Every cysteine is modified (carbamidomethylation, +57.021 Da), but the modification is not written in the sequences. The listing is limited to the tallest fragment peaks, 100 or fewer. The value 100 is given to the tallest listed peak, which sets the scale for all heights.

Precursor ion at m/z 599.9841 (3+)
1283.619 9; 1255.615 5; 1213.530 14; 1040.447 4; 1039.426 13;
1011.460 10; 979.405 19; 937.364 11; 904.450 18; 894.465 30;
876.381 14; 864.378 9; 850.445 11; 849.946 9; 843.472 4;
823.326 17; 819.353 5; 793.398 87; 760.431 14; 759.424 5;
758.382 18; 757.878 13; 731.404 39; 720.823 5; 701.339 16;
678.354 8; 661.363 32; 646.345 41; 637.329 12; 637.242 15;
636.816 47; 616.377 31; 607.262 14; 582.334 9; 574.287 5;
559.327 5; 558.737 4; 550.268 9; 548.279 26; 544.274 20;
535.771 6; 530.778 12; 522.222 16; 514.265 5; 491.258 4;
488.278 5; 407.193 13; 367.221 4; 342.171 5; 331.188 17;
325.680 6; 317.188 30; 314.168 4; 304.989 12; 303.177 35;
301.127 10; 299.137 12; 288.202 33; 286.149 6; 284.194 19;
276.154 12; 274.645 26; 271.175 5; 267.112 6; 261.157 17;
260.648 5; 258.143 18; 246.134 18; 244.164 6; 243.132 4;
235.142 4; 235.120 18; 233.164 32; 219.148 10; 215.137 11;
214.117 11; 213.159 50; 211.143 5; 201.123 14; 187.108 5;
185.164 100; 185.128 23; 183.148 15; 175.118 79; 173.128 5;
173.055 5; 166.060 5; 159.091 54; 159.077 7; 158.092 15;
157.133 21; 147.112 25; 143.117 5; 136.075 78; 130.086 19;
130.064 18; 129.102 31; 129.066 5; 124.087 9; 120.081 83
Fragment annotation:
mz,ion
120.081,F immonium
158.092,y1-17
175.118,y1
185.164,a2
213.159,b2
284.194,b3
286.149,y2-17
303.177,y2
314.168,int. ALE
530.778,y8^2
636.816,y10^2
678.354,y5
701.339,y11^2
757.878,y12^2
758.382,y12^2 isotope
793.398,y13^2
849.946,y14^2
850.445,y14^2 isotope
904.450,y7
Best candidate: VIALEPDRPEVFEQR (confidence 0.99)
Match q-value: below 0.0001 | Source protein: Tetratricopeptide repeat domain 13 (Ttc13, A0A1L1SSC7) | Precursor neutral mass: 1796.930 Da | Order not shown by the fragments: P6-D7, P9-E10, V11-E13

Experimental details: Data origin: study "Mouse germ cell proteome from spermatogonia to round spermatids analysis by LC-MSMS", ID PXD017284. The sample analysed here came from Mus musculus. The sample: material: male germ cells; fraction: fraction 1. The protein sample was treated with trypsin for digestion. The measurements used Q Exactive HF as the mass spectrometer and HCD for fragmentation.